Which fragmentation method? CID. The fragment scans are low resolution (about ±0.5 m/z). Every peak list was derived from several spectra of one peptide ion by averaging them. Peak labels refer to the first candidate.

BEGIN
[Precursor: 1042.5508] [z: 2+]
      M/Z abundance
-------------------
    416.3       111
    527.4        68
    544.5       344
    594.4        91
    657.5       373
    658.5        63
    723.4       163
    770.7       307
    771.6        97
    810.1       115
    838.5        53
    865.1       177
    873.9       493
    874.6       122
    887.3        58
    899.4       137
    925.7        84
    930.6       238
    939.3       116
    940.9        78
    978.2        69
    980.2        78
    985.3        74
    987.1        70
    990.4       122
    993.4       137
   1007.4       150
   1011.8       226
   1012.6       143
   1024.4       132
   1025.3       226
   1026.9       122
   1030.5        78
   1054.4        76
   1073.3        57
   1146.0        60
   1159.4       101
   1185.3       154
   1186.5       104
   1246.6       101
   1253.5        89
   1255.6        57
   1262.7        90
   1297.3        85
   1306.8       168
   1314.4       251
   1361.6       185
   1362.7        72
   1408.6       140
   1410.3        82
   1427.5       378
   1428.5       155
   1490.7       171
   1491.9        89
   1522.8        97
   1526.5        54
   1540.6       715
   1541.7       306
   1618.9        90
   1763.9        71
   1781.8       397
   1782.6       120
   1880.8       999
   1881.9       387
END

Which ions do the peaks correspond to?
416.3 y4; 544.5 y5 +Q; 657.5 y6 +I; 770.7 y7 +I; 899.4 y8 +E; 1159.4 y10 +M(ox)L; 1246.6 y11 +S; 1361.6 y12 +D; 1490.7 y13 +E; 1618.9 y14 +Q; 873.9 y15^2 +Q; 930.6 y16^2 +I; 987.1 y17^2 +I; 594.4 b5; 723.4 b6 +E; 838.5 b7 +D; 1185.3 b10 +SM(ox)L; 1314.4 b11 +E; 1427.5 b12 +I; 1540.6 b13 +I; 1781.8 b15 +QL; 1880.8 b16 +V; 527.4 y5-NH3; 978.2 y17-H2O^2; 1054.4 b9-H2O; 1522.8 b13-H2O; 1763.9 b15-H2O; 810.1 y14^2 or a7; 658.5 y6 iso1; 771.6 y7 iso1; 1186.5 b10 iso1; 1362.7 y12 iso1; 1428.5 b12 iso1; 1541.7 b13 iso1; 1881.9 b16 iso1

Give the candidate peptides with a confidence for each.
Q(pyro)IIQQEDSM(ox)LEIIQLVGK [99%]

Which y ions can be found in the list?
y4, y5, y6, y7, y8, y10, y11, y12, y13, y14, y15, y16 and y17.